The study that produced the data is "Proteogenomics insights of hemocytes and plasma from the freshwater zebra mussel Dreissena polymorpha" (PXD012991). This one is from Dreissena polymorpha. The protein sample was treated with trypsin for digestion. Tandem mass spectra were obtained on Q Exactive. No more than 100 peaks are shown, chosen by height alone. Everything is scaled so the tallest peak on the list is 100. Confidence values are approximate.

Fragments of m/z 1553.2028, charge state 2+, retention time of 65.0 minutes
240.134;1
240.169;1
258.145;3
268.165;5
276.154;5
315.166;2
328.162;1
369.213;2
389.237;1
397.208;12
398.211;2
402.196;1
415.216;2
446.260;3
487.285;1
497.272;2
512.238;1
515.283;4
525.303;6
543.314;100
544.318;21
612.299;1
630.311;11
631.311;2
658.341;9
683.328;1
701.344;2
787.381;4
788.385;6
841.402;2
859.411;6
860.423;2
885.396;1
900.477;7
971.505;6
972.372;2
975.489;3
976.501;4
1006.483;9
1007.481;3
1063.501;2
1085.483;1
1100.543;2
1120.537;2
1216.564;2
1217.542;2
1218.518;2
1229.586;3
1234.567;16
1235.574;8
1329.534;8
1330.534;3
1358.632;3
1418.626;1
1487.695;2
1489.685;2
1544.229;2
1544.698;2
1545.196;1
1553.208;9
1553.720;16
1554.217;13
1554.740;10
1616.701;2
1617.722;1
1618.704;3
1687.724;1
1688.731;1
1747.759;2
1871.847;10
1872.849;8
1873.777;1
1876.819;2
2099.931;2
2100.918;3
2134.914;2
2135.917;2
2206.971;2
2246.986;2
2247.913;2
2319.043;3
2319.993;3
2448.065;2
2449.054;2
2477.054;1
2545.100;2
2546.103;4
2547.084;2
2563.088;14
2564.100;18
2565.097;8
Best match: KGESIDASAFGGNPSAEEEEEALEDPGLEK (prob. 0.99)
Modifications: none
Monoisotopic mass: 3104.3946 Da
Bonds covered: 24 of 29
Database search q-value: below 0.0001
Protein: TCTP domain-containing protein (DPMN_139283, A0A9D4G983)
Residues: 39-68
Protein's organism: Dreissena polymorpha
Precursor neutral mass: 3104.391 Da
Residues the ladder does not order: K1-E3, P14-A16, E29-K30
Fragment ions: y2-H2O (258.145) | internal PGL (268.165) | y2 (276.154) | b3 (315.166) | y3 (389.237) | internal PGLE (397.208) | internal PGLE iso1 (398.211) | b4 (402.196) | y4 (446.260) | a5 (487.285) | b5-H2O (497.272) | b5 (515.283) | y5-H2O (525.303) | y5 (543.314) | y5 iso1 (544.318) | b6-H2O (612.299) | b6 (630.311) | b6 iso1 (631.311) | y6 (658.341) | b7-H2O (683.328) | b7 (701.344) | y7 (787.381) | b8 (788.385) | b9-H2O (841.402) | b9 (859.411) | y8 (900.477) | y9 (971.505) | b10 (1006.483) | b10 iso1 (1007.481) | b11 (1063.501) | y10 (1100.543) | b12 (1120.537) | b13-H2O (1216.564) | b13-NH3 (1217.542) | y11 (1229.586) | b13 (1234.567) | b13 iso1 (1235.574) | y12 (1358.632) | y13 (1487.695) | b16 (1489.685) | p-NH3^2+ (1544.698) | p-NH3^2+ iso1 (1545.196) | p^2+ (1553.208) | p^2+ iso1 (1553.720) | p^2+ iso2 (1554.217) | y14 (1616.701) | b18 (1747.759) | y17 (1871.847) | y17 iso1 (1872.849) | b19 (1876.819) | y20 (2099.931) | y20 iso1 (2100.918) | b21 (2134.914) | b21 iso1 (2135.917) | y21 (2246.986) | b23 (2319.043) | b24 (2448.065) | b24 iso1 (2449.054) | b25-H2O (2545.100) | b25-NH3 (2546.103) | b25 (2563.088) | b25 iso1 (2564.100) | b25 iso2 (2565.097)